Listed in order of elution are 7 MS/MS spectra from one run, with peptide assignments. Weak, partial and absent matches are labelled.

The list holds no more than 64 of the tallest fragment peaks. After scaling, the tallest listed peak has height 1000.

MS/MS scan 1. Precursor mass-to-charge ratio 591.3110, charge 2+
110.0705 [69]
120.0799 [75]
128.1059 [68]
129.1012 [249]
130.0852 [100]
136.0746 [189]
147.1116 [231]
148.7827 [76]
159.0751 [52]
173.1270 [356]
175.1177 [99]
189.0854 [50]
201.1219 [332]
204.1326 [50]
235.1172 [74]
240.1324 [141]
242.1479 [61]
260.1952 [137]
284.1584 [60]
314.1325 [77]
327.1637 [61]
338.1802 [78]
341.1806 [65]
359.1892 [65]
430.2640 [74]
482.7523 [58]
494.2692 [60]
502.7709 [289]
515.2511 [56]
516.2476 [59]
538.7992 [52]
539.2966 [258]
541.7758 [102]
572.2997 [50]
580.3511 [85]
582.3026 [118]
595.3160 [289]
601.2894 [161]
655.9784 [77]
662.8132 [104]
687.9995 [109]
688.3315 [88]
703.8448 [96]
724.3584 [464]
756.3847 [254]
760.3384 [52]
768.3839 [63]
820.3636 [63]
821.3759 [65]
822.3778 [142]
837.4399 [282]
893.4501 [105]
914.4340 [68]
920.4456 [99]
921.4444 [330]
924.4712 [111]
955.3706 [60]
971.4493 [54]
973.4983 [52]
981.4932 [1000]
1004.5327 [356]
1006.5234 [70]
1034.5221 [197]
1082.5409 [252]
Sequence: VTGSLETK[Formyl]YR
Posterior probability: 90%
Mass error: -1.1 ppm; Matched intensity: 44%; Neutral mass: 1180.607 Da
Assigned peaks:
110.0705 [69] <none>
120.0799 [75] <none>
128.1059 [68] <none>
129.1012 [249] <none>
130.0852 [100] <none>
136.0746 [189] <immonium Y>
147.1116 [231] <none>
148.7827 [76] <none>
159.0751 [52] <internal TG>
173.1270 [356] <a2>
175.1177 [99] <y1>
189.0854 [50] <none>
201.1219 [332] <b2>
204.1326 [50] <none>
235.1172 [74] <none>
240.1324 [141] <b3-H2O>
242.1479 [61] <none>
260.1952 [137] <none>
284.1584 [60] <none>
314.1325 [77] <none>
327.1637 [61] <b4-H2O>
338.1802 [78] <y2>
341.1806 [65] <none>
359.1892 [65] <internal TGSL>
430.2640 [74] <none>
482.7523 [58] <none>
494.2692 [60] <y3>
502.7709 [289] <none>
515.2511 [56] <none>
516.2476 [59] <none>
538.7992 [52] <none>
539.2966 [258] <none>
541.7758 [102] <y9^2>
572.2997 [50] <none>
580.3511 [85] <none>
582.3026 [118] <precursor-H2O^2>
595.3160 [289] <y4>
601.2894 [161] <none>
655.9784 [77] <none>
662.8132 [104] <none>
687.9995 [109] <none>
688.3315 [88] <none>
703.8448 [96] <none>
724.3584 [464] <y5>
756.3847 [254] <none>
760.3384 [52] <none>
768.3839 [63] <none>
820.3636 [63] <none>
821.3759 [65] <none>
822.3778 [142] <none>
837.4399 [282] <y6>
893.4501 [105] <none>
914.4340 [68] <none>
920.4456 [99] <none>
921.4444 [330] <none>
924.4712 [111] <y7>
955.3706 [60] <none>
971.4493 [54] <none>
973.4983 [52] <none>
981.4932 [1000] <y8>
1004.5327 [356] <none>
1006.5234 [70] <none>
1034.5221 [197] <none>
1082.5409 [252] <y9>

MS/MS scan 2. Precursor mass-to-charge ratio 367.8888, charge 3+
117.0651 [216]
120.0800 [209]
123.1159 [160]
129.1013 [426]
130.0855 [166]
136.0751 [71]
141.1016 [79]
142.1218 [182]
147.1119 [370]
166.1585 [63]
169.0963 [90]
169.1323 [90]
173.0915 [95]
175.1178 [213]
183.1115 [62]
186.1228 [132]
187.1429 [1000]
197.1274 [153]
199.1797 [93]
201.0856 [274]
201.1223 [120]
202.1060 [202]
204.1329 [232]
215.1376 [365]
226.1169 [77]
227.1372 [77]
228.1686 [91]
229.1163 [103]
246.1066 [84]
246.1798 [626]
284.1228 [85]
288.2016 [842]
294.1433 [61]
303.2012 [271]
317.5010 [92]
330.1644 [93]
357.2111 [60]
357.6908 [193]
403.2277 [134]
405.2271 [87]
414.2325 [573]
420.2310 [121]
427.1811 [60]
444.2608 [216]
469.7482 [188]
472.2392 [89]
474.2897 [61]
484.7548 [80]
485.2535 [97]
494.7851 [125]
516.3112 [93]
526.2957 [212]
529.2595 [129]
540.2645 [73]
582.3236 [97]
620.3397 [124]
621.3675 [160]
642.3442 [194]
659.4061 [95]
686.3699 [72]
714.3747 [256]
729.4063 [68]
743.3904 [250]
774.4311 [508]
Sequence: LTLDK[Carbamidomethyl]LDVK
Posterior probability: 70%
Neutral mass: 1100.645 Da
Assigned peaks:
117.0651 [216] <none>
120.0800 [209] <none>
123.1159 [160] <none>
129.1013 [426] <y1-H2O>
130.0855 [166] <y1-NH3>
136.0751 [71] <none>
141.1016 [79] <none>
142.1218 [182] <none>
147.1119 [370] <y1>
166.1585 [63] <none>
169.0963 [90] <none>
169.1323 [90] <none>
173.0915 [95] <none>
175.1178 [213] <none>
183.1115 [62] <none>
186.1228 [132] <none>
187.1429 [1000] <a2>
197.1274 [153] <b2-H2O>
199.1797 [93] <none>
201.0856 [274] <none>
201.1223 [120] <none>
202.1060 [202] <none>
204.1329 [232] <none>
215.1376 [365] <b2>
226.1169 [77] <none>
227.1372 [77] <none>
228.1686 [91] <y2-H2O>
229.1163 [103] <none>
246.1066 [84] <none>
246.1798 [626] <y2>
284.1228 [85] <none>
288.2016 [842] <none>
294.1433 [61] <none>
303.2012 [271] <none>
317.5010 [92] <none>
330.1644 [93] <internal TLD>
357.2111 [60] <none>
357.6908 [193] <none>
403.2277 [134] <none>
405.2271 [87] <none>
414.2325 [573] <internal LDK[Carbamidomethyl]>
420.2310 [121] <b7-NH3^2>
427.1811 [60] <none>
444.2608 [216] <y7^2>
469.7482 [188] <none>
472.2392 [89] <none>
474.2897 [61] <y4>
484.7548 [80] <none>
485.2535 [97] <none>
494.7851 [125] <y8^2>
516.3112 [93] <none>
526.2957 [212] <none>
529.2595 [129] <internal DK[Carbamidomethyl]LD>
540.2645 [73] <none>
582.3236 [97] <none>
620.3397 [124] <none>
621.3675 [160] <none>
642.3442 [194] <none>
659.4061 [95] <y5>
686.3699 [72] <none>
714.3747 [256] <none>
729.4063 [68] <none>
743.3904 [250] <none>
774.4311 [508] <y6>

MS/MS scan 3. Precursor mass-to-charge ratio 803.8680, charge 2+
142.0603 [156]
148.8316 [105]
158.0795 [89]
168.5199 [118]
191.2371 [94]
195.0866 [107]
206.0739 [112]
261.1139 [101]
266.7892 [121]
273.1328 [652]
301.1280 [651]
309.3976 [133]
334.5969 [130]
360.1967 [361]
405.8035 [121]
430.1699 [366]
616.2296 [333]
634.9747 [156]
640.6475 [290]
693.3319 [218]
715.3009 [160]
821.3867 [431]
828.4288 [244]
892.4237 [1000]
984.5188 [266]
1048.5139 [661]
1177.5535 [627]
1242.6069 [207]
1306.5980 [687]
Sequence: [Carbamidomethyl]-GWEEGVAQM[Oxidation]SVGQR
Posterior probability: 70%
Neutral mass: 1605.721 Da
Assigned peaks:
142.0603 [156] <none>
148.8316 [105] <none>
158.0795 [89] <none>
168.5199 [118] <none>
191.2371 [94] <none>
195.0866 [107] <none>
206.0739 [112] <none>
261.1139 [101] <none>
266.7892 [121] <none>
273.1328 [652] <a2>
301.1280 [651] <b2>
309.3976 [133] <none>
334.5969 [130] <none>
360.1967 [361] <y3>
405.8035 [121] <none>
430.1699 [366] <b3>
616.2296 [333] <b5>
634.9747 [156] <none>
640.6475 [290] <none>
693.3319 [218] <y6>
715.3009 [160] <b6>
821.3867 [431] <y7>
828.4288 [244] <y8-CH4SO>
892.4237 [1000] <y8>
984.5188 [266] <y10-CH4SO>
1048.5139 [661] <y10>
1177.5535 [627] <y11>
1242.6069 [207] <y12-CH4SO>
1306.5980 [687] <y12>

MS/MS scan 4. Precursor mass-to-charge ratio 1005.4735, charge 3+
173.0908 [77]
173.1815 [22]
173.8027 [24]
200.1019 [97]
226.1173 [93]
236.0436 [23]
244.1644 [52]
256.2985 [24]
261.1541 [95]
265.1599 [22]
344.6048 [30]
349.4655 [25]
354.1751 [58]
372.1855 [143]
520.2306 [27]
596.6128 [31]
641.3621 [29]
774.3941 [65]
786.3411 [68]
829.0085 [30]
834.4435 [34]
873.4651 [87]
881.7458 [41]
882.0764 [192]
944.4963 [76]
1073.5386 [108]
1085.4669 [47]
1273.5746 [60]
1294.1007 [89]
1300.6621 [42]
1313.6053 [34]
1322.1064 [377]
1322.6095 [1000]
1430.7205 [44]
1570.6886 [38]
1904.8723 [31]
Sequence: ATAQPPTETGESSQAEENIEAVDETK[Carbamidomethyl]PK
Posterior probability: 20%
Lower-ranked matches: ATAQPPTETGESSQAEENIEAVDE[Carbamidomethyl]TKPK, 15%
Same sequence; the site is what is uncertain.
Neutral mass: 3013.399 Da
Assigned peaks (best match):
173.0908 [77] <b2>
173.1815 [22] <none>
173.8027 [24] <none>
200.1019 [97] <none>
226.1173 [93] <b3-H2O>
236.0436 [23] <none>
244.1644 [52] <y2>
256.2985 [24] <none>
261.1541 [95] <none>
265.1599 [22] <none>
344.6048 [30] <none>
349.4655 [25] <none>
354.1751 [58] <b4-H2O>
372.1855 [143] <b4>
520.2306 [27] <none>
596.6128 [31] <none>
641.3621 [29] <y5-H2O>
774.3941 [65] <y6>
786.3411 [68] <none>
829.0085 [30] <none>
834.4435 [34] <none>
873.4651 [87] <y7>
881.7458 [41] <none>
882.0764 [192] <none>
944.4963 [76] <y8>
1073.5386 [108] <y9>
1085.4669 [47] <none>
1273.5746 [60] <y23^2>
1294.1007 [89] <none>
1300.6621 [42] <y11>
1313.6053 [34] <y24-NH3^2>
1322.1064 [377] <y24^2>
1322.6095 [1000] <y24^2 iso1>
1430.7205 [44] <none>
1570.6886 [38] <none>
1904.8723 [31] <none>

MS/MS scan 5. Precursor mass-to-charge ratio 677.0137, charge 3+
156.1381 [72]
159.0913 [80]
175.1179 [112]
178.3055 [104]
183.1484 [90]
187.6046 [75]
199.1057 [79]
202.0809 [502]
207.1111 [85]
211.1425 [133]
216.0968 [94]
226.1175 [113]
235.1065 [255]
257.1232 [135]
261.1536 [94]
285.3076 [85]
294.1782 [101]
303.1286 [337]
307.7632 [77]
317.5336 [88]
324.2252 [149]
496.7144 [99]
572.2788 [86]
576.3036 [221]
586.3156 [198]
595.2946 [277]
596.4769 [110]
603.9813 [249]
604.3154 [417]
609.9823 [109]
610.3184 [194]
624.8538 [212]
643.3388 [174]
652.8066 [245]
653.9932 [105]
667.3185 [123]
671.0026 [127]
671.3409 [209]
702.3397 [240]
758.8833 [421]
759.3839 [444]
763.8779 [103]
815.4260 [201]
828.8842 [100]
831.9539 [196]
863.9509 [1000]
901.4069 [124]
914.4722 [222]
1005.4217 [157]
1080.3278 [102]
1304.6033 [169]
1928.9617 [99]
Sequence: SNTPILVDGK[Carbamidomethyl]DVM[Oxidation]PEVNK
Posterior probability: 30%
Lower-ranked matches: SNTPILVDGKD[Carbamidomethyl]VM[Oxidation]PEVNK, 25%; SNTPILVDGKDVM[Oxidation]PE[Carbamidomethyl]VNK, 15%
Same sequence; the site is what is uncertain.
Neutral mass: 2028.019 Da
Assigned peaks (best match):
156.1381 [72] <none>
159.0913 [80] <none>
175.1179 [112] <none>
178.3055 [104] <none>
183.1484 [90] <internal PI-CO>
187.6046 [75] <none>
199.1057 [79] <internal TP>
202.0809 [502] <b2>
207.1111 [85] <none>
211.1425 [133] <internal PI>
216.0968 [94] <internal NT>
226.1175 [113] <none>
235.1065 [255] <none>
257.1232 [135] <none>
261.1536 [94] <y2>
285.3076 [85] <none>
294.1782 [101] <none>
303.1286 [337] <b3>
307.7632 [77] <none>
317.5336 [88] <none>
324.2252 [149] <internal PIL>
496.7144 [99] <none>
572.2788 [86] <none>
576.3036 [221] <y15^3>
586.3156 [198] <y5>
595.2946 [277] <y10^2>
596.4769 [110] <none>
603.9813 [249] <none>
604.3154 [417] <none>
609.9823 [109] <y16^3>
610.3184 [194] <y16^3 iso1>
624.8538 [212] <none>
643.3388 [174] <none>
652.8066 [245] <y11^2>
653.9932 [105] <none>
667.3185 [123] <none>
671.0026 [127] <precursor-H2O^3>
671.3409 [209] <precursor-NH3^3>
702.3397 [240] <y12^2>
758.8833 [421] <y13^2>
759.3839 [444] <y13^2 iso1>
763.8779 [103] <none>
815.4260 [201] <y14^2>
828.8842 [100] <none>
831.9539 [196] <y15-CH4SO^2>
863.9509 [1000] <y15^2>
901.4069 [124] <none>
914.4722 [222] <y16^2>
1005.4217 [157] <none>
1080.3278 [102] <none>
1304.6033 [169] <y11>
1928.9617 [99] <none>

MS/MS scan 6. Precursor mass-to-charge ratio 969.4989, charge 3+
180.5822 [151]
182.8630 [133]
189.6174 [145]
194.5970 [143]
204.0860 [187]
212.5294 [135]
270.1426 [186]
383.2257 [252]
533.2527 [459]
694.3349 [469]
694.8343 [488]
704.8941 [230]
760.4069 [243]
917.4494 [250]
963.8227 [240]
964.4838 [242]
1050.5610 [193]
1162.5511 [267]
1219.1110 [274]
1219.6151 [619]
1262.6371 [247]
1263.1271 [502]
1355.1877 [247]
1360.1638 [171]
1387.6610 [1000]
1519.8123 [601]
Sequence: TPALSPQRPLTTQQPQSGTLK[Formyl]DPDSSK
Posterior probability: 40%
Neutral mass: 2905.475 Da
Assigned peaks:
180.5822 [151] <none>
182.8630 [133] <none>
189.6174 [145] <none>
194.5970 [143] <none>
204.0860 [187] <none>
212.5294 [135] <none>
270.1426 [186] <b3>
383.2257 [252] <b4>
533.2527 [459] <y5>
694.3349 [469] <y13^2>
694.8343 [488] <y13^2 iso1>
704.8941 [230] <none>
760.4069 [243] <b14^2>
917.4494 [250] <y8>
963.8227 [240] <precursor-NH3^3>
964.4838 [242] <none>
1050.5610 [193] <none>
1162.5511 [267] <y11>
1219.1110 [274] <y22^2>
1219.6151 [619] <y22^2 iso1>
1262.6371 [247] <y23^2>
1263.1271 [502] <none>
1355.1877 [247] <none>
1360.1638 [171] <none>
1387.6610 [1000] <y13>
1519.8123 [601] <b14>

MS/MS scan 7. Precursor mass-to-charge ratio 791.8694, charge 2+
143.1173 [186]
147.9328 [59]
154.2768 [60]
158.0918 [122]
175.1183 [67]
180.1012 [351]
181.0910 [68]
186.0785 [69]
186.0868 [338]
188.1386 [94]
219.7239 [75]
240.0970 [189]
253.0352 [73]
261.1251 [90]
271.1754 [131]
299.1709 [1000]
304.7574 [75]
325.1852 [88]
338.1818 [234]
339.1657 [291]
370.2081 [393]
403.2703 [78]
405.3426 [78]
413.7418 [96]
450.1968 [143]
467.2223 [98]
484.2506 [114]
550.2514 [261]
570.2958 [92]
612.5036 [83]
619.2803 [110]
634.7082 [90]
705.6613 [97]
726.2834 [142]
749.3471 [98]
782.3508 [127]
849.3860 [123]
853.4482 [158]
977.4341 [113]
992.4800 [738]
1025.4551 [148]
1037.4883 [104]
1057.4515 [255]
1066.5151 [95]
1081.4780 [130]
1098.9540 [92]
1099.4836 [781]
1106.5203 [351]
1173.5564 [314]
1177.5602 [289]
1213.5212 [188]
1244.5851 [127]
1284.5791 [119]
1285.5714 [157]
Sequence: NALANPLYC[Carbamidomethyl]P[Oxidation]DYR
Posterior probability: 70%
Neutral mass: 1581.724 Da
Assigned peaks:
143.1173 [186] <none>
147.9328 [59] <none>
154.2768 [60] <none>
158.0918 [122] <a2>
175.1183 [67] <y1>
180.1012 [351] <none>
181.0910 [68] <none>
186.0785 [69] <none>
186.0868 [338] <b2>
188.1386 [94] <none>
219.7239 [75] <none>
240.0970 [189] <none>
253.0352 [73] <none>
261.1251 [90] <none>
271.1754 [131] <a3>
299.1709 [1000] <b3>
304.7574 [75] <none>
325.1852 [88] <internal NPL>
338.1818 [234] <y2>
339.1657 [291] <none>
370.2081 [393] <b4>
403.2703 [78] <none>
405.3426 [78] <none>
413.7418 [96] <none>
450.1968 [143] <none>
467.2223 [98] <b5-NH3>
484.2506 [114] <b5>
550.2514 [261] <y8^2>
570.2958 [92] <none>
612.5036 [83] <none>
619.2803 [110] <none>
634.7082 [90] <none>
705.6613 [97] <none>
726.2834 [142] <y5>
749.3471 [98] <none>
782.3508 [127] <none>
849.3860 [123] <none>
853.4482 [158] <none>
977.4341 [113] <none>
992.4800 [738] <none>
1025.4551 [148] <none>
1037.4883 [104] <none>
1057.4515 [255] <none>
1066.5151 [95] <none>
1081.4780 [130] <y8-H2O>
1098.9540 [92] <none>
1099.4836 [781] <y8>
1106.5203 [351] <none>
1173.5564 [314] <none>
1177.5602 [289] <none>
1213.5212 [188] <y9>
1244.5851 [127] <none>
1284.5791 [119] <y10>
1285.5714 [157] <y10 iso1>

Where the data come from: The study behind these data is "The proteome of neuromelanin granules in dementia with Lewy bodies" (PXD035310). Derived from Homo sapiens. Proteins were proteolysed with trypsin. Acquired on Orbitrap Fusion Lumos with HCD.